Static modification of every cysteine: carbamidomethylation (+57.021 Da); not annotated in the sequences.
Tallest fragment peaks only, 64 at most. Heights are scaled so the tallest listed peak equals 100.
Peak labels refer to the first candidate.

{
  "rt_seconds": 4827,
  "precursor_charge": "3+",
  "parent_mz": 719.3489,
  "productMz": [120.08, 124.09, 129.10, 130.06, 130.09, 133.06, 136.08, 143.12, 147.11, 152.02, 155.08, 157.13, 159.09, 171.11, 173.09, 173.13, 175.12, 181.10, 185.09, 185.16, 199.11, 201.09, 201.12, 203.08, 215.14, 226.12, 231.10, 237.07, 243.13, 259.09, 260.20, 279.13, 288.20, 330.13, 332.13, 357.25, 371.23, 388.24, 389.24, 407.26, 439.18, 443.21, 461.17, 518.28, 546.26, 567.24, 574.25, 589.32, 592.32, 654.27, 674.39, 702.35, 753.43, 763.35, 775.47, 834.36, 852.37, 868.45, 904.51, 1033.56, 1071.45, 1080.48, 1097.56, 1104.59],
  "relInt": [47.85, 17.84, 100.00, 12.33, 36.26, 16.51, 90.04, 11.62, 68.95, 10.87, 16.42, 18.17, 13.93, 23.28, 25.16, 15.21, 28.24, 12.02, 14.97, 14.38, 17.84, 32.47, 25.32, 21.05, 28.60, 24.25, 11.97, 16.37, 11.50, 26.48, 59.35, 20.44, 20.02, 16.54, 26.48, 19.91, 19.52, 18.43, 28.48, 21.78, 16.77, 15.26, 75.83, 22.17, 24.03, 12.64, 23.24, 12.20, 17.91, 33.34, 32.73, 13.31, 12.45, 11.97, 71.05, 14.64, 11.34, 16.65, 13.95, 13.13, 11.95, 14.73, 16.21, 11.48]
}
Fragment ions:
y1 +K 147.11
y2 +L 260.20
y3 +F 407.26
y7 775.47
y7(2+) 388.24
y8 +E 904.51
y9 +E 1033.56
y10 +A 1104.59
b2 +EA 201.09
y1-H2O 129.10
y1-NH3 130.09
a2 173.09
int AEE 330.13
int PPEDQ 567.24
int PPEDQS 654.27
F immonium 120.08
Peptide call: EAPPEDQSPTAEEPTGIFLK
Confidence: highly likely, 90%
Next best: nothing close
Modified residues: none | Precursor error: -3.3 ppm | Matched intensity: 37% | Bonds covered: 8 of 19 | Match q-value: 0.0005 | Protein's organism: Mus musculus | Neutral mass: 2155.025 Da | Stretches of unproven order: E1-A2, P3-T10, P14-I17

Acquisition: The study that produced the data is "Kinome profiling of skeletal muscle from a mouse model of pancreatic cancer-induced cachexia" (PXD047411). Sampled organism(s): Mus musculus. The study examines how pancreatic cancer-induced cachexia changes the active kinome of skeletal muscle. Mice received orthotopic pancreatic cancer cells or a sham surgery. Quadriceps muscle was collected when tumour-bearing mice showed cachexia and was profiled by kinase inhibitor bead enrichment and LC-MS/MS. The sample: strain: C57BL/6J; material: quadriceps muscle; extract: multiplexed kinase inhibitor bead enrichment. Peptides were generated by digestion with trypsin. Acquired on Q Exactive HF with HCD.